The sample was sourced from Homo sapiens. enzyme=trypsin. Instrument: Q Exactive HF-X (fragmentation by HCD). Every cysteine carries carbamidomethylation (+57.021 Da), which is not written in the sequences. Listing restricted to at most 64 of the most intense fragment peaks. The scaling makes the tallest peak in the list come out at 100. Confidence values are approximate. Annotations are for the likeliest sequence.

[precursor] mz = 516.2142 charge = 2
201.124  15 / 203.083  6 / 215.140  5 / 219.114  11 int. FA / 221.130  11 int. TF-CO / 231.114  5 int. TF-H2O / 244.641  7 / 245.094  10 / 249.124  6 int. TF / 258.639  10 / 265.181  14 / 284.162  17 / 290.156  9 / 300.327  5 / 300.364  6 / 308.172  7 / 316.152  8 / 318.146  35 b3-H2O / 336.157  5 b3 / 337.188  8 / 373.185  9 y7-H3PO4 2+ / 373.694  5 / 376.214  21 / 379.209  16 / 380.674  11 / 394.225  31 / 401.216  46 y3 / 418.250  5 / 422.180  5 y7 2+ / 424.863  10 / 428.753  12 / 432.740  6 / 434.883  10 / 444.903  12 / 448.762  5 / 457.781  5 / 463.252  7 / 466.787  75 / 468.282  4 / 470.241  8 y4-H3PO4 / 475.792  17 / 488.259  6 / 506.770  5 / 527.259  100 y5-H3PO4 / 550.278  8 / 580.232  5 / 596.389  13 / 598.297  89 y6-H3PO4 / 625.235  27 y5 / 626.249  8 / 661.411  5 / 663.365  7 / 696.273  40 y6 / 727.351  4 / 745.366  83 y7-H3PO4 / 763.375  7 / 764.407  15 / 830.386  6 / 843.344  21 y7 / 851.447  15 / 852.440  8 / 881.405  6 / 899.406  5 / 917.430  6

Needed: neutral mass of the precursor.
Multiplying (m/z − 1.00728) by 2 gives a neutral mass of 1030.414 Da.

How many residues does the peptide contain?
9 residues.

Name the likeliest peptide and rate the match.
1. STFAGS(ph)PER | 0.99